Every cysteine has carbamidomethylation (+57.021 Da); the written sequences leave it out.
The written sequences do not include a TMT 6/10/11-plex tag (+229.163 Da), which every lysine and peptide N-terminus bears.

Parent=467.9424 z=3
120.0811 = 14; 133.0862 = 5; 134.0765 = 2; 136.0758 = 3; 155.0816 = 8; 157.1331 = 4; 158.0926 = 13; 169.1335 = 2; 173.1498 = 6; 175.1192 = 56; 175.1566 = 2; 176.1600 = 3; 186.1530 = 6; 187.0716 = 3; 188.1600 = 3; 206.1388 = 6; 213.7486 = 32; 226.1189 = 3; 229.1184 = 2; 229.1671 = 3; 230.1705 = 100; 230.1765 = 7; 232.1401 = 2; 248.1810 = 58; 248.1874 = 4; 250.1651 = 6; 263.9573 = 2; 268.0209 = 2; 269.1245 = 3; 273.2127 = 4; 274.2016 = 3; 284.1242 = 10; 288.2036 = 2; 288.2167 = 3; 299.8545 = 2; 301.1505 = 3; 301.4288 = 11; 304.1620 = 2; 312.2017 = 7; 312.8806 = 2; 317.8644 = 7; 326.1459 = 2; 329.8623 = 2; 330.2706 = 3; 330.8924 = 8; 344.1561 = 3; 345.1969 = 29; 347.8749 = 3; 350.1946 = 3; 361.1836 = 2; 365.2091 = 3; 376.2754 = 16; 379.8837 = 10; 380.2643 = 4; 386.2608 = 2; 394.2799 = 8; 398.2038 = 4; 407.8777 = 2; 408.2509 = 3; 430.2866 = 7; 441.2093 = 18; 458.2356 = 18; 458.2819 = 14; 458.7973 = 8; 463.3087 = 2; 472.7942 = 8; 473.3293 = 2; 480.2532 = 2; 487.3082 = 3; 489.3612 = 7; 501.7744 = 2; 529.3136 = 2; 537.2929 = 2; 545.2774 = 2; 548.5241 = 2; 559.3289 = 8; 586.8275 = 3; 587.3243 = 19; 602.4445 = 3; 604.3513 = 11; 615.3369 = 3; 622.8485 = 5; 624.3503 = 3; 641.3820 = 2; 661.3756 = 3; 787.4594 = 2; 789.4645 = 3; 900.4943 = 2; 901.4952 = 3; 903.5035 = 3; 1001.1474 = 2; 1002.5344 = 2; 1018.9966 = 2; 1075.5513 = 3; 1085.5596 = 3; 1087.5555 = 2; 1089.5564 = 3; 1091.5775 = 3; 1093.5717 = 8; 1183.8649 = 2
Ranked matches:
1. DLEKPGER 99%
Calculated monoisotopic mass: 1400.8029 Da | Intensity explained: 44% | Backbone bonds with an ion: 7 of 7 | From protein: Capping protein-inhibiting regulator of actin dynamics (Cracd, Q5PR69) | Protein positions: 515-522 | Taxon: Mus musculus | Observed mass: 1400.805 Da
Peak labels: y1 at 175.1192; y2 at 304.1620; y3 at 361.1836; y4 at 458.2356; y5(2+) at 408.2509; y7(2+) at 529.3136; b1 at 345.1969; b2 at 458.2819; b3 at 587.3243; b4(2+) at 472.7942; y1-17 at 158.0926; y3-17 at 344.1561; y4-17 at 441.2093; a2 at 430.2866; a3 at 559.3289; int. PGE at 284.1242; int. EKPG at 641.3820; whole tag at 230.1705

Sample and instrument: The analysed material came from Mus musculus. Experimental condition: run type: fraction series; material: hippocampus; time: 12 months of age; extract: RIPA-insoluble fraction (8 M urea, 2% SDS); tmt mix: wild type and N40K transgenic; fraction: 35. Proteins were digested with trypsin. For these measurements the instrument was Q Exactive HF and fragmentation was done by HCD.